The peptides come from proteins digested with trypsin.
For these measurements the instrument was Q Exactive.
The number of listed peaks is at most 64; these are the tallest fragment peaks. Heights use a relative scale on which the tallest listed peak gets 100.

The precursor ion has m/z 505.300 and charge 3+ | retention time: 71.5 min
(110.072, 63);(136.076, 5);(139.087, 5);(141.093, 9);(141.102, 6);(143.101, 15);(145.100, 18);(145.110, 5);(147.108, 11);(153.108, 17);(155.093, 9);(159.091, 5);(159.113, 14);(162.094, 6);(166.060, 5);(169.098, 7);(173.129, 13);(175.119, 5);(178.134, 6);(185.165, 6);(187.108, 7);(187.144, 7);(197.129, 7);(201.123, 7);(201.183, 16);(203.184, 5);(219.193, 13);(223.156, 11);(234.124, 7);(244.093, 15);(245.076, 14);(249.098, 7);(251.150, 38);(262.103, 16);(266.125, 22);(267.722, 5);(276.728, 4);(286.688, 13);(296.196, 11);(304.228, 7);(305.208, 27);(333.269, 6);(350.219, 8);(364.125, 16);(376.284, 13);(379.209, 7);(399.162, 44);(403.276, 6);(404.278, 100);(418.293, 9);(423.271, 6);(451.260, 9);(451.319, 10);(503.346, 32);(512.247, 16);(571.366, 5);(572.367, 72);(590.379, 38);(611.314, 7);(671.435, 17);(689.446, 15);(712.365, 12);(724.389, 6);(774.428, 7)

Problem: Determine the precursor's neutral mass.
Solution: It is 1512.878 Da, since (m/z − 1.00728) × 3 gives that value.

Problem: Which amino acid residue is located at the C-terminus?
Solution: The residue is aspartate (D).

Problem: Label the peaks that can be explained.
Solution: 262.103: y(2) +QD | 399.162: y(3) +H | 512.247: y(4) +L | 611.314: y(5) +V | 712.365: y(6) +T | 404.278: b(1) +[iTRAQ8plex]-V | 503.346: b(2) +V | 590.379: b(3) +S | 689.446: b(4) +V | 244.093: y(2)-H2O | 245.076: y(2)-NH3 | 572.367: b(3)-H2O | 671.435: b(4)-H2O | 376.284: a(1) | 159.113: VS-CO internal | 169.098: VS-H2O internal | 173.129: TV-CO internal | 187.108: VS internal | 201.123: TV internal | 223.156: LH-CO internal | 251.150: LH internal | 266.125: HQ internal | 350.219: VLH internal | 379.209: LHQ internal | 110.072: Imm-H

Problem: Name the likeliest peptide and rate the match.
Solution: [iTRAQ8plex]-VVSVLTVLHQD
Confidence: very high, 99%

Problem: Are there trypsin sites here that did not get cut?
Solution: No.

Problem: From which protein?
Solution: Immunoglobulin gamma-1 heavy chain (P0DOX5), residues 304 to 314 (other genes whose proteins hold it: 3).

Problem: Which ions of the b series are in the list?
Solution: b1, b2, b3 and b4.